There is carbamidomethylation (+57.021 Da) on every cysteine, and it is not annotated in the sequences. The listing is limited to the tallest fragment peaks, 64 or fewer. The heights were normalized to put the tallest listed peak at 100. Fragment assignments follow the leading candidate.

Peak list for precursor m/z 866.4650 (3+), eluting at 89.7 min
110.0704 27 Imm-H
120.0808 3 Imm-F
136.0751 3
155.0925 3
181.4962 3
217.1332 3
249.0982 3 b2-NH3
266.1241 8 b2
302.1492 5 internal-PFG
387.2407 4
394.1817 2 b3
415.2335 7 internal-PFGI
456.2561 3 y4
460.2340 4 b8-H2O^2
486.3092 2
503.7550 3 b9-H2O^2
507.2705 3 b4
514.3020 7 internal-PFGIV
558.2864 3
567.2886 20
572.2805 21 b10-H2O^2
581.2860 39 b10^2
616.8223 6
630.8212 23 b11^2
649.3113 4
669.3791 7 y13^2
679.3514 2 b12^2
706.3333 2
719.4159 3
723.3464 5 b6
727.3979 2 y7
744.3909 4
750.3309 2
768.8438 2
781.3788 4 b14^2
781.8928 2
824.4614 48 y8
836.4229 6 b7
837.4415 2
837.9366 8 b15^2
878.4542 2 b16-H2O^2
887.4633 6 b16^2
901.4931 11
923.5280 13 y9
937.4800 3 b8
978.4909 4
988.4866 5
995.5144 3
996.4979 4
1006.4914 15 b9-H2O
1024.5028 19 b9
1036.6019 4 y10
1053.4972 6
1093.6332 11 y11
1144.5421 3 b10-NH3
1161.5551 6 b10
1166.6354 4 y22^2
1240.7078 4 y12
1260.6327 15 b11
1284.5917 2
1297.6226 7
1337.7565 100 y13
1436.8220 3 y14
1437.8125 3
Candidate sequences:
#1 HQQLSELTSHVPFGIVPSLAPSPR, probability 99%
Modifications: none
Theoretical neutral mass: 2596.3762 Da
Mass error: -1.2 ppm
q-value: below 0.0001
Protein: Protein TRIGALACTOSYLDIACYLGLYCEROL 4, chloroplastic (KIW84_046252, A0A9D5AVA2)
Location: 48-71
Protein's organism: Pisum sativum
Order not shown by the fragments: H1-Q2, S5-E6, S18-A20, P21-R24

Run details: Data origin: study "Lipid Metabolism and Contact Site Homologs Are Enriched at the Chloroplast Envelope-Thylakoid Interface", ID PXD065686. organism=Lathyrus oleraceus. Sample details: material: chloroplast membrane fraction; extract: sucrose gradient membrane fraction, in-gel tryptic digest. The protease used was trypsin. MS/MS acquired on Orbitrap Eclipse.